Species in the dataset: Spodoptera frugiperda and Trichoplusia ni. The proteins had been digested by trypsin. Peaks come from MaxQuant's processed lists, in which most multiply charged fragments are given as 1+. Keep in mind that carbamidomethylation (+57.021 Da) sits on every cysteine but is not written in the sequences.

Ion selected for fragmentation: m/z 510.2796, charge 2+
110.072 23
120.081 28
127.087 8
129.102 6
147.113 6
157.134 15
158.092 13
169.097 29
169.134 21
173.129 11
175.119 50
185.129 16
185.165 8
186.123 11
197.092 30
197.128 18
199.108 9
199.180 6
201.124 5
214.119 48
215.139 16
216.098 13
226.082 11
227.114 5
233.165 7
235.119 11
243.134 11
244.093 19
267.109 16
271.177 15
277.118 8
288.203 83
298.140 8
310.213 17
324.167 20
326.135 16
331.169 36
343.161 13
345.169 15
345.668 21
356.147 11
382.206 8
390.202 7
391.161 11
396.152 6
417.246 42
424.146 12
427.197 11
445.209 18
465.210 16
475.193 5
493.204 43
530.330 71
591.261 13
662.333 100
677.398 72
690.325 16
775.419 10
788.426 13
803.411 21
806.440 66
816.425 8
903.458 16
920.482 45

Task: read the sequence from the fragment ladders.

Precursor m/z 510.2796, charge 2+, neutral mass 1018.545 Da.

y series | from C-terminus | start H2O + H+ (19.018):
y1 175.119: +156.101 = R
y2 288.203: +113.084 = L/I
y3 417.246: +129.043 = E
y4 530.330: +113.084 = L/I
y5 677.398: +147.068 = F
y6 806.440: +129.042 = E
y7 920.482: +114.042 = N
Mass difference, last y ion to MH+: 99.07 = V

b series, read from the N-terminus, starting from a proton (1.007):
b2 214.119: +213.112 = a gap (could be G + R, or N + V, in either order)
b3 343.161: +129.042 = E

Peptide matched to the spectrum: VNEFIELR, computed mass 1018.545 Da. Telling L from I takes more than these masses.

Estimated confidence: 99%
Interpreted peaks: 175.119 = y1; 288.203 = y2; 417.246 = y3; 530.330 = y4; 677.398 = y5; 806.440 = y6; 920.482 = y7; 214.119 = b2; 343.161 = b3; 158.092 = y1-NH3; 271.177 = y2-NH3; 788.426 = y6-H2O; 903.458 = y7-NH3; 197.092 = b2-NH3; 326.135 = b3-NH3; 186.123 = a2; 215.139 = int IE-CO; 216.098 = int NE-CO; 226.082 = int NE-H2O; 243.134 = int IE; 244.093 = int NE; 277.118 = int EF; 390.202 = int EFI; 391.161 = int NEF; 120.081 = imm(F)